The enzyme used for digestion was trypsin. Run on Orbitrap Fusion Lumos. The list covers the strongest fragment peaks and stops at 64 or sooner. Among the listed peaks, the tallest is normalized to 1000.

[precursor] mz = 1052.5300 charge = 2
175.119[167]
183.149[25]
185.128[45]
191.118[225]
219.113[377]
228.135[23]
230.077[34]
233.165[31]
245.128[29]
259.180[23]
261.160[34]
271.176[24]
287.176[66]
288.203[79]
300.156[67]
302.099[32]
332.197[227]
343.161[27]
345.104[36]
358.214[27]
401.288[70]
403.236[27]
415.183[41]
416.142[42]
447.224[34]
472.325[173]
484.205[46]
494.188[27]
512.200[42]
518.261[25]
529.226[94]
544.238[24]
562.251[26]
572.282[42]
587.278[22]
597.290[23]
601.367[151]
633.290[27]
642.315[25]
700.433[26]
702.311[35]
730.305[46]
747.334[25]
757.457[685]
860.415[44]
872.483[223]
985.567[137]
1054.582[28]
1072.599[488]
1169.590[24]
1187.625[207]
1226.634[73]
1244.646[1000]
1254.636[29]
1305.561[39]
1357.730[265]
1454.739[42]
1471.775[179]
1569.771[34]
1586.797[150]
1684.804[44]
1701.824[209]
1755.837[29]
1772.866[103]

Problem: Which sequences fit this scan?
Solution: AFLADDNLGDSLDGVEALIR - 99%

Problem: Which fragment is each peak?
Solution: 175.12 is y1; 288.20 is y2; 401.29 is y3; 472.33 is y4; 601.37 is y5; 700.43 is y6; 757.46 is y7; 872.48 is y8; 985.57 is y9; 1072.60 is y10; 1187.63 is y11; 1244.65 is y12; 1357.73 is y13; 1471.78 is y14; 1586.80 is y15; 1701.82 is y16; 1772.87 is y17; 219.11 is b2; 332.20 is b3; 403.24 is b4; 518.26 is b5; 633.29 is b6; 747.33 is b7; 860.42 is b8; 271.18 is y2-NH3; 1054.58 is y10-H2O; 1226.63 is y12-H2O; 1454.74 is y14-NH3; 1569.77 is y15-NH3; 1684.80 is y16-NH3; 1755.84 is y17-NH3; 730.31 is b7-NH3; 191.12 is a2; 185.13 is int(LA); 228.14 is int(NL); 230.08 is int(DN); 233.17 is int(FL-CO); 261.16 is int(FL); 300.16 is int(LAD); 302.10 is int(ADD); 343.16 is int(DNL); 345.10 is int(DDN); 415.18 is int(LADD); 416.14 is int(ADDN); 447.22 is int(FLAD)

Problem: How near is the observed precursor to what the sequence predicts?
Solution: That is an error of -1.4 ppm, since the calculated m/z is 1052.5315.

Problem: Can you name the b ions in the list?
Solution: b2, b3, b4, b5, b6, b7 and b8.